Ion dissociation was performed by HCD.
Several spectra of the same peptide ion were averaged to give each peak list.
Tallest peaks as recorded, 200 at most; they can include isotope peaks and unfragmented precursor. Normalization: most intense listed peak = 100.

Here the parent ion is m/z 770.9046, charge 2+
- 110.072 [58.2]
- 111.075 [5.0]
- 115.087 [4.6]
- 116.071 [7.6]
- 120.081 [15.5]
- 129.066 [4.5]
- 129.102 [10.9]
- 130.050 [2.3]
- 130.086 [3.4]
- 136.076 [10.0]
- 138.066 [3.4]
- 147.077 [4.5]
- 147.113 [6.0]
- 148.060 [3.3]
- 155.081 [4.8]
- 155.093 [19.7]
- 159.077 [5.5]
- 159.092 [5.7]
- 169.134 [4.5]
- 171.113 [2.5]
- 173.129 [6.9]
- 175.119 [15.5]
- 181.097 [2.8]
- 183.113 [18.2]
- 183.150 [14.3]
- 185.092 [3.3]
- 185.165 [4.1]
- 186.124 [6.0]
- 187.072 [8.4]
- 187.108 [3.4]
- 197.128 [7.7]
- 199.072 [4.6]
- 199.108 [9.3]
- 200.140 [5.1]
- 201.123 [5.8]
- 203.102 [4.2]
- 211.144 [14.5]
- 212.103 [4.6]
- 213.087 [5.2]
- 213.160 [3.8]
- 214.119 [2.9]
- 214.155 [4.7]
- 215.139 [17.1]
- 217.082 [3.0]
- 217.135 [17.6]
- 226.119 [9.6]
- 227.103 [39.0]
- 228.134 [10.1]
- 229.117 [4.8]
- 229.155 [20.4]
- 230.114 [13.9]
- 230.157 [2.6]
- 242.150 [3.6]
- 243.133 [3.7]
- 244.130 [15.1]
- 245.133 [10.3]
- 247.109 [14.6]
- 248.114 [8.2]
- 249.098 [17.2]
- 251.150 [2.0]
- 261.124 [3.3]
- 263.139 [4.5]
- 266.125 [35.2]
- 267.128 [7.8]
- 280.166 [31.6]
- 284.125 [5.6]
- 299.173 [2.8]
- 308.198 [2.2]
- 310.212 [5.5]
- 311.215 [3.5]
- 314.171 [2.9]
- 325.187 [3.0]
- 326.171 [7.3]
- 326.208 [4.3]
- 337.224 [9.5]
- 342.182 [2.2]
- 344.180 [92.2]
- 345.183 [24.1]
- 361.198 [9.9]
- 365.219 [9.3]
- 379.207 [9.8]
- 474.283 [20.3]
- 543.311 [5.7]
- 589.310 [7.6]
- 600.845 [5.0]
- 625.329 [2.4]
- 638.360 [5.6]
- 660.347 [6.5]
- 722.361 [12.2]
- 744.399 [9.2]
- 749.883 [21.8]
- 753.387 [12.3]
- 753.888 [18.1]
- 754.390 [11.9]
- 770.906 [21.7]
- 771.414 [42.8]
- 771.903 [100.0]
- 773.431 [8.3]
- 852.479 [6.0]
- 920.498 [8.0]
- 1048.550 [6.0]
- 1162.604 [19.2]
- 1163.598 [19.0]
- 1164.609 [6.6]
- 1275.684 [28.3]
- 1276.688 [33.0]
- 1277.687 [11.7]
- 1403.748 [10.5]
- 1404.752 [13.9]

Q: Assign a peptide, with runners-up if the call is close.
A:
1. HQINQFLADWLR | 99%

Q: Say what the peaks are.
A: 110.072: imm(H) | 266.125: b2 | 1276.688: y10 M+1 | 1275.684: y10 | 770.906: precursor²⁺ | 474.283: y3 | 1162.604: y9 | 1163.598: y9 M+1 | 249.098: b2-NH3 | 175.119: y1 | 120.081: imm(F) | 1404.752: y11 M+1 | 1277.687: y10 M+2 | 1403.748: y11 | 361.198: b3-H2O | 379.207: b3 | 773.431: y6 | 920.498: y7 | 267.128: b2 M+1 | 589.310: y4 | 1164.609: y9 M+2 | 660.347: y5 | 1048.550: y8 | 159.092: imm(W) | 111.075: imm(H) M+1

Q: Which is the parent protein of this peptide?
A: Uncharacterized protein YqiB (yqiB, P0ADU7), residues 116 to 127.

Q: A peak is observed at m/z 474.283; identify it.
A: It is y3 at m/z 474.283: the last 3 residues (WLR), charge 1+.